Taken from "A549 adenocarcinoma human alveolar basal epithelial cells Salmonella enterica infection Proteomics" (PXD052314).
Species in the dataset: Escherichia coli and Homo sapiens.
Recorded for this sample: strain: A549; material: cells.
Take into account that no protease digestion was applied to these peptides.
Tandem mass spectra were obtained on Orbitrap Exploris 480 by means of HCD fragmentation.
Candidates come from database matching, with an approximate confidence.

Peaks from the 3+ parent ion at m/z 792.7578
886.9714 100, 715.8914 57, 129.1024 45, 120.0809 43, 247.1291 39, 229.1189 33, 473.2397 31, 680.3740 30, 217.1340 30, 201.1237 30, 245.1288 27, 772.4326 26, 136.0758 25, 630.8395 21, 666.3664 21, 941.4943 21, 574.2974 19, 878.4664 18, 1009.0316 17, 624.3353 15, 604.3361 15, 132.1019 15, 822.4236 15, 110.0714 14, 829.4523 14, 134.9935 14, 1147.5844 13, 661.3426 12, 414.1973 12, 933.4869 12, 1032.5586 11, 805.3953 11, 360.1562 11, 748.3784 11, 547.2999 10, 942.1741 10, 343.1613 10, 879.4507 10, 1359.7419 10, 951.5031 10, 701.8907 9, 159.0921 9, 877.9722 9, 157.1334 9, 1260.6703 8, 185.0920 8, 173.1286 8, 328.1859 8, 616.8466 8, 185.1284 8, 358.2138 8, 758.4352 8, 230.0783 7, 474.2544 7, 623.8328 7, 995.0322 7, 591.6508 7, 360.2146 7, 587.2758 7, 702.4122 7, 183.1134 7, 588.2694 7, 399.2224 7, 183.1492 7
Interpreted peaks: 132.1019 -> y1, 247.1291 -> y2, 360.2146 -> y3, 604.3361 -> y5, 547.2999 -> b5, 661.3426 -> b6, 748.3784 -> b7, 805.3953 -> b8, 933.4869 -> b9, 1032.5586 -> b10, 1147.5844 -> b11, 574.2974 -> b11 2+, 1260.6703 -> b12, 630.8395 -> b12 2+, 1359.7419 -> b13, 680.3740 -> b13 2+, 715.8914 -> b14 2+, 772.4326 -> b15 2+, 829.4523 -> b16 2+, 886.9714 -> b17 2+, 1009.0316 -> b19 2+, 229.1189 -> y2-H2O, 877.9722 -> b17-H2O 2+, 157.1334 -> int AI-CO, 185.1284 -> int AI, 217.1340 -> int PF-CO, 230.0783 -> int ND, 245.1288 -> int PF, 328.1859 -> int VDI, 343.1613 -> int IND, 358.2138 -> int PFI, 360.1562 -> int DPF, 399.2224 -> int DIVA, 414.1973 -> int AIND, 473.2397 -> int DPFI, 120.0809 -> imm. F, 878.4664 -> b17-H2O 2+ isotope
Assignment: TRAAFNSGKVDIVAINDPFIDL
Confidence in the match: confident, 99%
Other possibilities: none close
Mods: none; Formula: C107H170N28O33; Theoretical neutral mass: 2375.2485 Da; Mass error: +1.3 ppm; Explained intensity: 68%; Cleavages seen: 16 of 21